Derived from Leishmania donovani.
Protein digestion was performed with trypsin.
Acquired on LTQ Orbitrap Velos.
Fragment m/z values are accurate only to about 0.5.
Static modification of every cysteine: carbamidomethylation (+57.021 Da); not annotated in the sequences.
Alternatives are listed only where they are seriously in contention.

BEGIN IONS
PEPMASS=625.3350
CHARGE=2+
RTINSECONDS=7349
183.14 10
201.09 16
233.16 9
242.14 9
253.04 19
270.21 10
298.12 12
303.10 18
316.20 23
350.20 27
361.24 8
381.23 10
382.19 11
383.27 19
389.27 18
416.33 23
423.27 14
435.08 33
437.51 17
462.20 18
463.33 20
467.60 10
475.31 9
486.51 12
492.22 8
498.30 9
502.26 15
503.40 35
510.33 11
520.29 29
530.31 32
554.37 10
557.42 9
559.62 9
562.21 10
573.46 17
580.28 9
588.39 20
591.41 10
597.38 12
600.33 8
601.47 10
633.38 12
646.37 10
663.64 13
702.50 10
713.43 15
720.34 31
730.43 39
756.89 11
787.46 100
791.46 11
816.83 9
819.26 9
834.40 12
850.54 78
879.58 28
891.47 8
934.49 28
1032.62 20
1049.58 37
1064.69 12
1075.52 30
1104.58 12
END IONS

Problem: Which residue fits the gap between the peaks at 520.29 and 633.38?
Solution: gap=113.09; residue=leucine or isoleucine (L/I); residue mass=113.08

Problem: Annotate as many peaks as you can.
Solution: y2 +QR = 303.10, y3 +L = 416.33, y4 +N = 530.31, y6 +LS = 730.43, y7 +G = 787.46, y8 +F = 934.49, y9 +D = 1049.58, b2 +IS = 201.09, b3 +D = 316.20, b4 +F = 463.33, b5 +G = 520.29, b6 +L = 633.38, b7 +S = 720.34, b8 +N = 834.40, b10 +LQ = 1075.52, y5-NH3 = 600.33, y6-NH3 = 713.43, b2-H2O = 183.14, b3-H2O = 298.12, b5-H2O = 502.26

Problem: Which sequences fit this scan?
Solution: ISDFGLSNLQR - firm

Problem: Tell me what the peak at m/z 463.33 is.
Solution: m/z 463.33 corresponds to b4, i.e. the first 4 residues (ISDF), charge 1+.

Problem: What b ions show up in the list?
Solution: b2, b3, b4, b5, b6, b7, b8 and b10.

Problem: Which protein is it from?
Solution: non-specific serine/threonine protein kinase (CGC20_1265, A0A3S5H606), residues 149 to 159.

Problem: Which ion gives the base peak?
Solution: The ion y7 accounts for m/z 787.46: the last 7 residues (GLSNLQR), charge 1+.